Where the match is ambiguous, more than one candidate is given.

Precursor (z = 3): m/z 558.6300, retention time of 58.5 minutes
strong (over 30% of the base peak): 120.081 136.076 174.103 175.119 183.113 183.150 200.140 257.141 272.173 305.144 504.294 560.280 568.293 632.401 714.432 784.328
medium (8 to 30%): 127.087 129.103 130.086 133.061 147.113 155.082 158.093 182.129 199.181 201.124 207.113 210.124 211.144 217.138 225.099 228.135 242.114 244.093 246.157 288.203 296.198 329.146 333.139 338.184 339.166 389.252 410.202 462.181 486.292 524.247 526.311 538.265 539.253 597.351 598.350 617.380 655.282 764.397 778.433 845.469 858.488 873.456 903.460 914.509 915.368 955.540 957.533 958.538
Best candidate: QVQAEVPGSPIFVM(ox)R (confidence 90%)
Formula: C74H120N20O22S | Monoisotopic mass: 1672.8607 Da | Error: +4.5 ppm | Explained intensity: 35% | Protein match: Acetyl-CoA carboxylase 1 (ACACA, Q13085) | Residues: 336-350 | Neutral mass: 1672.868 Da | Residues the ladder does not order: Q1-V2, Q3-S9, P10-I11, F12-M14
Assigned peaks: 175.119 y1; 568.293 y4; 778.433 y6; 228.135 b2; 158.093 y1-NH3; 504.294 y4-CH4SO; 617.380 y5-CH4SO; 714.432 y6-CH4SO; 858.488 y8-CH4SO; 955.540 y9-CH4SO; 764.397 y14-H2O++; 210.124 b2-H2O; 338.184 b3-H2O; 339.166 b3-NH3; 410.202 b4-NH3; 538.265 b5-H2O; 539.253 b5-NH3; 200.140 a2; 242.114 int. PGS; 329.146 int. QAE; 120.081 immonium F

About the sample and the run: The sample material stems from Homo sapiens. Sample conditions: strain: HEK293T; material: cells; genotype: SFB tag knock-in at endogenous RIF1 N-terminus; treatment: bait: SFB-RIF1; extract: soluble fraction, tandem affinity purification. Protein digestion was performed with trypsin. The fragmentation method was HCD, and the measurements were made on Q Exactive HF.